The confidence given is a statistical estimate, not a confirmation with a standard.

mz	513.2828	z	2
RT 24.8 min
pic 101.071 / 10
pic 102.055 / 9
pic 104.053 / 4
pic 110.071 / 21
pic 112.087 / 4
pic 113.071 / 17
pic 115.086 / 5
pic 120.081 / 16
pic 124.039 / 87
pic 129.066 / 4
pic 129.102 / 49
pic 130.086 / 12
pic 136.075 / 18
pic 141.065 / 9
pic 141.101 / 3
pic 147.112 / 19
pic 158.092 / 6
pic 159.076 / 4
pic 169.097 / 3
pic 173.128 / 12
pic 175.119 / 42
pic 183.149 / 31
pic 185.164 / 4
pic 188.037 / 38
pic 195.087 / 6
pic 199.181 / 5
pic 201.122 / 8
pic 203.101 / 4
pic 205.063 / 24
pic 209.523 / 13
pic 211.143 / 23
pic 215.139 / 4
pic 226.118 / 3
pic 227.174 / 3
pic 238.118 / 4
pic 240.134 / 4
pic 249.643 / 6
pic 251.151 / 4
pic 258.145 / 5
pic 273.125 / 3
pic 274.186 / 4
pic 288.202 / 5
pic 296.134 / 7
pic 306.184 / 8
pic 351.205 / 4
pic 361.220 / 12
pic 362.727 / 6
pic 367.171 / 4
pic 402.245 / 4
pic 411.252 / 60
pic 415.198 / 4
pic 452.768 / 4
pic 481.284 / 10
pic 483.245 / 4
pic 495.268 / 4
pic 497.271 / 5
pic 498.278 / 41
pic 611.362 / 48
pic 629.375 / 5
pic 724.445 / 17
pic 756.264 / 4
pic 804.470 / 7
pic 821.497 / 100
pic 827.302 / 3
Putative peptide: GM(ox)PLLHSVR, 0.99
Source protein: Long-chain fatty acid transport protein 5 (Slc27a5, Q4LDG0)
Protein positions: 209-217
Taxon: Mus musculus
Measured neutral mass: 1024.551 Da
Order not shown by the fragments: G1-M2
Assigned peaks: y(7) at 821.50, y(7)(2+) at 411.25, y(5) at 611.36, y(1) at 175.12, y(4) at 498.28, internal-PL-CO at 183.15, b(2) at 205.06, internal-PL at 211.14, imm. H at 110.07, y(6) at 724.45, y(3) at 361.22, parent-CH4SO(2+) at 481.28, b(2)-CH4SO at 141.07, y(5)(2+) at 306.18, y(7)-NH3 at 804.47, y(1)-NH3 at 158.09, y(4)(2+) at 249.64, y(6)(2+) at 362.73, internal-LL-CO at 199.18, b(3)-CH4SO at 238.12, y(2) at 274.19, imm. M at 104.05, b(4) at 415.20, imm. R-NH3 at 112.09, b(4)-CH4SO at 351.21, internal-LH at 251.15, y(7)-H2O(2+) at 402.25, internal-LL at 227.17

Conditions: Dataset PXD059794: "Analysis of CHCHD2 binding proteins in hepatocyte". The specimen is from Mus musculus. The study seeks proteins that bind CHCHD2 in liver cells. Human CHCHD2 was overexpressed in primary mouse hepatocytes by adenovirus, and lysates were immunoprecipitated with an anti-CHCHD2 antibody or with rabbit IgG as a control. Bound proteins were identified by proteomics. Proteins were proteolysed with trypsin. Instrument used: Q Exactive HF.